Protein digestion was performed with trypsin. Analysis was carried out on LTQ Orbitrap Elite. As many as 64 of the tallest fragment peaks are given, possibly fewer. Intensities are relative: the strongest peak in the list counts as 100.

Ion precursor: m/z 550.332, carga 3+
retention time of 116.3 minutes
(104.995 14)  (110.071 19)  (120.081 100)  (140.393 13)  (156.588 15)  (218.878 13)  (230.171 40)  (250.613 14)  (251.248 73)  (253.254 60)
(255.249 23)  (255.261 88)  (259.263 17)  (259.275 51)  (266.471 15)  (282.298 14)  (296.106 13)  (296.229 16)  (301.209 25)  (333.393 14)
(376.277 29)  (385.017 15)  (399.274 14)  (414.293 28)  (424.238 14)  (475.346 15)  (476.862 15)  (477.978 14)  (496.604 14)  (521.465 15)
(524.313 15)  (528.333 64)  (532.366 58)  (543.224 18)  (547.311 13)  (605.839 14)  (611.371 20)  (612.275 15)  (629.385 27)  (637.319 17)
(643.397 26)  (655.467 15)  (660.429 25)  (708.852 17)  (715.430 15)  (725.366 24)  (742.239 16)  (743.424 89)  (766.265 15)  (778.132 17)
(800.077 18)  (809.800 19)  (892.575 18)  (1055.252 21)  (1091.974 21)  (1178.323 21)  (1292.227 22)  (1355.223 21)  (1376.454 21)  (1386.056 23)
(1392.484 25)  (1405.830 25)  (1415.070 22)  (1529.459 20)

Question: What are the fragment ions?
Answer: 376.28 y1 +K[TMT6plex], 475.35 y2 +V, 532.37 y3 +G, 660.43 y4 +Q, 301.21 b1 +[TMT6plex]-A, 414.29 b2 +L, 528.33 b3 +N, 629.39 b4 +T, 743.42 b5 +N, 643.40 y4-NH3, 611.37 b4-H2O, 715.43 a5, 120.08 Imm-F, 230.17 whole tag

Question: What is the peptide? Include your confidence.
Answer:
#1 [TMT6plex]-ALNTNFVQGVK[TMT6plex], 0.99

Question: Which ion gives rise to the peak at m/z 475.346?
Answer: m/z 475.346 is labelled y2, which refers to the last 2 residues (VK), charge 1+.

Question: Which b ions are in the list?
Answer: b1, b2, b3, b4 and b5.

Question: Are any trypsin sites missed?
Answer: The peptide contains none.

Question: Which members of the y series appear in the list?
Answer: y1, y2, y3 and y4.